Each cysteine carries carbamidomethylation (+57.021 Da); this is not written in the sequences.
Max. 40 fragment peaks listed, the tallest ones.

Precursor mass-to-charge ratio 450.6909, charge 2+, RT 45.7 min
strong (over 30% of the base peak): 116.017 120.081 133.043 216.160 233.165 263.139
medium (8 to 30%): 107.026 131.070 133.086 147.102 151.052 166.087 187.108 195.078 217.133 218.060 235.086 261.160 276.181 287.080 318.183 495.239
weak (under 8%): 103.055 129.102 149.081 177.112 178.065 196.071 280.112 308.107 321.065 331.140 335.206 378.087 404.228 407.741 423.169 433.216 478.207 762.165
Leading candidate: FLGCCPF, 0.95
Modified residues: only the fixed ones
Chemical formula: C41H57N9O10S2
Mass error: +0.3 ppm
Share of listed intensity explained: 43%
Bonds covered: 5 of 6
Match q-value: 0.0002
Termini: one end was not made by the enzyme
Stretches of unproven order: F1-L2
Fragment matches:
m/z 120.081: immonium F
m/z 133.043: immonium C(cam)
m/z 166.087: y(1)
m/z 233.165: a(2)
m/z 261.160: b(2)
m/z 263.139: y(2)
m/z 318.183: b(3)
m/z 378.087: GCC internal
m/z 423.169: y(3)
m/z 478.207: b(4)

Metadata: Enzymatic digestion was performed using trypsin. Fragmentation by HCD; spectra measured on Q Exactive HF.